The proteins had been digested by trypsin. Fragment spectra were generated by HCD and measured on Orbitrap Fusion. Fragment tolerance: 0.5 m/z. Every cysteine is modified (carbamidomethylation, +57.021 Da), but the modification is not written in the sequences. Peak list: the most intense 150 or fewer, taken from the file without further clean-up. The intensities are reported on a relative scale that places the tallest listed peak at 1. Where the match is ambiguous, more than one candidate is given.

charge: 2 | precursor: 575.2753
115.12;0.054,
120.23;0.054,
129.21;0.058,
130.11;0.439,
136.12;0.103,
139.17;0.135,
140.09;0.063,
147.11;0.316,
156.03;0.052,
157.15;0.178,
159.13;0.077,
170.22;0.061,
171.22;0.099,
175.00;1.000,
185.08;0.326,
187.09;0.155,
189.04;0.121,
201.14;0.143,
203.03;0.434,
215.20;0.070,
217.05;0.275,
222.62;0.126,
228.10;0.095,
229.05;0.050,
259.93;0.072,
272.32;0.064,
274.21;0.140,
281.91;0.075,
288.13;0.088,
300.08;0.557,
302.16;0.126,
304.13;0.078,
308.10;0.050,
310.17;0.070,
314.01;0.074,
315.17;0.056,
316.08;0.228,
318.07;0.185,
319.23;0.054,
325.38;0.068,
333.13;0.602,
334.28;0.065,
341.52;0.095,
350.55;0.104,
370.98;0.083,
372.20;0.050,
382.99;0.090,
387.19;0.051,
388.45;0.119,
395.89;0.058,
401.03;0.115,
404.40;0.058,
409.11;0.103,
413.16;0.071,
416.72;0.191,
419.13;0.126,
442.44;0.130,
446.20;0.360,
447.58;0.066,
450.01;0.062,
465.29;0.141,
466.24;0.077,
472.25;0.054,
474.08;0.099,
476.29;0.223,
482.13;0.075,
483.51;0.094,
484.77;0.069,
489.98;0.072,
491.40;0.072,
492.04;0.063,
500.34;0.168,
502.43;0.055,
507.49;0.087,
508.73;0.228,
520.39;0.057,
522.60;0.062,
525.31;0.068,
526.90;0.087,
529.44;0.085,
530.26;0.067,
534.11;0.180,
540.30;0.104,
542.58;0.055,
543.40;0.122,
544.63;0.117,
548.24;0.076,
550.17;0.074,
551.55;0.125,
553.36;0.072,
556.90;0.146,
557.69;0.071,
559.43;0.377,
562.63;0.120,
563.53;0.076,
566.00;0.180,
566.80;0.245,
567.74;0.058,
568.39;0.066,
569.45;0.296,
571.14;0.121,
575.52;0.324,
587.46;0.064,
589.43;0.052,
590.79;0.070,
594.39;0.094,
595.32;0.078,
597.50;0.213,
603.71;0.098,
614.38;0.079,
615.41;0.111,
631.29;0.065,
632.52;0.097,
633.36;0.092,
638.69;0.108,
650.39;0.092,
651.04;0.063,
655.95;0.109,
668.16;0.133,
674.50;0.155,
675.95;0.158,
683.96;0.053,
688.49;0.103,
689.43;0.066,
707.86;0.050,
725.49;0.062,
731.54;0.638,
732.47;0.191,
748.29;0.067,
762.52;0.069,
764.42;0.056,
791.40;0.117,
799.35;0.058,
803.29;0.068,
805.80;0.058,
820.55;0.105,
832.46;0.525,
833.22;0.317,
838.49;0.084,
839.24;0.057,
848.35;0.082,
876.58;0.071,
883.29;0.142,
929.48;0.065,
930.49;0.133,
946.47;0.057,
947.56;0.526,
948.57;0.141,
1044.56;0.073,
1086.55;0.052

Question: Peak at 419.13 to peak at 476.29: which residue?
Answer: Measured gap 57.16 versus residue mass 57.02: a match to glycine (G).

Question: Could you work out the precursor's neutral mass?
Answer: Neutral mass: 1148.536 Da; formula: (m/z − 1.00728) × 2.

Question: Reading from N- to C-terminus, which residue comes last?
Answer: The residue is lysine (K).

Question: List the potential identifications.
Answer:
- DSDTGDLLWK (99%)

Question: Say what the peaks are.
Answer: 147.11 is y1, 159.13 is imm W, 175.00 is a2, 185.08 is b2-H2O, 203.03 is b2, 300.08 is b3-H2O, 318.07 is b3, 333.13 is y2, 401.03 is b4-H2O, 416.72 is y7²⁺, 419.13 is b4, 446.20 is y3, 476.29 is b5, 559.43 is y4, 674.50 is y5, 731.54 is y6, 732.47 is y6 13C, 799.35 is b8-H2O, 832.46 is y7, 929.48 is y8-H2O, 930.49 is y8-NH3, 947.56 is y8, 948.57 is y8 13C